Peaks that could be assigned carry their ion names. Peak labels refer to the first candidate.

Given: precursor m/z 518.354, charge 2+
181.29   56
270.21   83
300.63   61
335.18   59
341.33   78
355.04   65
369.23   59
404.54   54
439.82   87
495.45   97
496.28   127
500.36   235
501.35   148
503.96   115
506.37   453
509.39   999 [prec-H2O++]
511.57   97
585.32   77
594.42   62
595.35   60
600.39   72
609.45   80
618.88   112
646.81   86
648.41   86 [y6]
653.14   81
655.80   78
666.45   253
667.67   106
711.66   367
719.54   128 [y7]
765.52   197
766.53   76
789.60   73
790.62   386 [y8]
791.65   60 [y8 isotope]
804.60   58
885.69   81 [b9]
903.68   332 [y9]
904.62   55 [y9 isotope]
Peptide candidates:
1. K(+4)LAALAEALK(+4) (prob. 99%)
Chemical formula: C47H78[2H]8N12O13
Calculated monoisotopic mass: 1034.6939 Da
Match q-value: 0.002
From protein: Protein SHQ1 homolog (SHQ1, Q6PI26)
Position in protein: 397-406
Organism: Homo sapiens
Residues the ladder does not order: L5-L9

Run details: In terms of species, the sample is from Homo sapiens. Recorded for this sample: strain: Flp-In T-REx 293; material: cells; time: 3 h induction. Protease for the digest: trypsin. Spectrometer: LTQ Orbitrap Elite. Fragments were measured at unit resolution, so match them within 0.5 m/z.